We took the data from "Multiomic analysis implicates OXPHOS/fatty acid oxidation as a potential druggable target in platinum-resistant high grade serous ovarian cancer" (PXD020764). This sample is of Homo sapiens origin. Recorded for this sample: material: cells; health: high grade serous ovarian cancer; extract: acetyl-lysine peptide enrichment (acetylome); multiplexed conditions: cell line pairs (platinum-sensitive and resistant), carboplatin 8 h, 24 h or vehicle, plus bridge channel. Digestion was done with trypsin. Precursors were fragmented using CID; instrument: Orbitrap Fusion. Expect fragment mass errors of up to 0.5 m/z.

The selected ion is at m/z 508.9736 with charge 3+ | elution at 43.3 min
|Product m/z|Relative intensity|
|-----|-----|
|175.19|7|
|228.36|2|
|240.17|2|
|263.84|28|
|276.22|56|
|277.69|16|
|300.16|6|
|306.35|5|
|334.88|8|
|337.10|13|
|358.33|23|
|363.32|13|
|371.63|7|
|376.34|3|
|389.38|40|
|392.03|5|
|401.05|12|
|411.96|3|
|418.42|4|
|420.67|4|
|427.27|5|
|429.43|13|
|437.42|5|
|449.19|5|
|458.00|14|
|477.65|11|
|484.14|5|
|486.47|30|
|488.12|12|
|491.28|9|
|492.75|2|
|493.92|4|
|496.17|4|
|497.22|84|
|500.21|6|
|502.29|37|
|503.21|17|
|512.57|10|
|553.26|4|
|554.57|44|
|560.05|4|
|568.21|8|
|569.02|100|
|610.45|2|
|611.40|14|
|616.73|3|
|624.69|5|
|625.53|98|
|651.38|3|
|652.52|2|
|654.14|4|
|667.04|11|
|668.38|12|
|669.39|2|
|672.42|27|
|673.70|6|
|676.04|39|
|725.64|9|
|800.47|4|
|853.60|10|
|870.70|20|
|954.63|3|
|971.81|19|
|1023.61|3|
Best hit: [TMT6plex]-QPVGGGQK[Acetyl]LLTR
Confidence: 99%
Formula: C64[13C]4H118N19[15N]O19
Calculated monoisotopic mass: 1523.8987 Da
Precursor mass error: +0.2 ppm
Bonds covered: 10 of 11
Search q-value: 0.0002
Organism: Homo sapiens
Residues the ladder does not order: P2-V3
Fragment assignments:
ion	m/z
y1+	175.19
y2+	276.22
b3++	277.69
y5++	337.10
b1+	358.33
b6++	363.32
y3+	389.38
y6++	401.05
y7++	429.43
y8++	458.00
y9++	486.47
y4+	502.29
b8++	512.57
b3+	554.57
b9++	569.02
b4+	611.40
b10++	625.53
b5-NH3+	651.38
b11-H2O++	667.04
b5+	668.38
b5+ isotope	669.39
y5+	672.42
b11++	676.04
b6+	725.64
y6+	800.47
b7+	853.60
y9+	971.81
b8+	1023.61